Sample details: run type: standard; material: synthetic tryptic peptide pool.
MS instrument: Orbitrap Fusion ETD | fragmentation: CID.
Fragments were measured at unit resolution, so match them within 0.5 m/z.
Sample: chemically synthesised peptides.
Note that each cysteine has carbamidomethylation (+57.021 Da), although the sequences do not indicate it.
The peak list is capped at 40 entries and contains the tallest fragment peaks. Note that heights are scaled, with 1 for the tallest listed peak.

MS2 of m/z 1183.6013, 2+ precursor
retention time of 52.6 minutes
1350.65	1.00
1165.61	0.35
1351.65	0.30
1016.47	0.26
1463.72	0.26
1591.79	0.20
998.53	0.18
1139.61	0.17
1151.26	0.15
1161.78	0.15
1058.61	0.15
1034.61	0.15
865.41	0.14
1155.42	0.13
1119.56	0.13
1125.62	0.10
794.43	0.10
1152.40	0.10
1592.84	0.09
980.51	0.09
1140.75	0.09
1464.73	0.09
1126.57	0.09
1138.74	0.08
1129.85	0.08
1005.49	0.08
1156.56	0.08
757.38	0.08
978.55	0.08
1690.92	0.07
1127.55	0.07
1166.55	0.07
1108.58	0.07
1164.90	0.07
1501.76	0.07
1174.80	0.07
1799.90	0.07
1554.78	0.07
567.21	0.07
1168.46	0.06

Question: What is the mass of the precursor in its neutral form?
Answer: 2365.188 Da, found by subtracting 1.00728 from the m/z and multiplying the difference by 2.

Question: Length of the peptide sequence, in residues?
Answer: The peptide is 21 residues long.

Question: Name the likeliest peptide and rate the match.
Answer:
* SSLTSAEVQLPQFLAQVDNYR: 0.99

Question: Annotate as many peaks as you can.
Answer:
y4: 567.21
b8-H2O: 757.38
y6: 794.43
y7: 865.41
y8: 978.55
y17-H2O^2: 980.51
b10-H2O: 998.53
b10: 1016.47
y9-NH3: 1108.58
y9: 1125.62
y9+i: 1126.57
precursor-H2O^2: 1174.80
y11: 1350.65
y11+i: 1351.65
y12: 1463.72
y12+i: 1464.73
b14: 1501.76
b15-H2O: 1554.78
y13: 1591.79
y13+i: 1592.84
y14: 1690.92
b17: 1799.90

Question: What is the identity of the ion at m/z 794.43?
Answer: For m/z 794.43, the assignment is y6: the last 6 residues (QVDNYR), charge 1+.

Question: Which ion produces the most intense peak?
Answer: m/z 1350.65 is assigned as y11, that is, the last 11 residues (PQFLAQVDNYR), charge 1+.

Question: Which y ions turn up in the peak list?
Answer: y4, y6, y7, y8, y9, y11, y12, y13 and y14.

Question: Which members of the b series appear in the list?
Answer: b10, b14 and b17.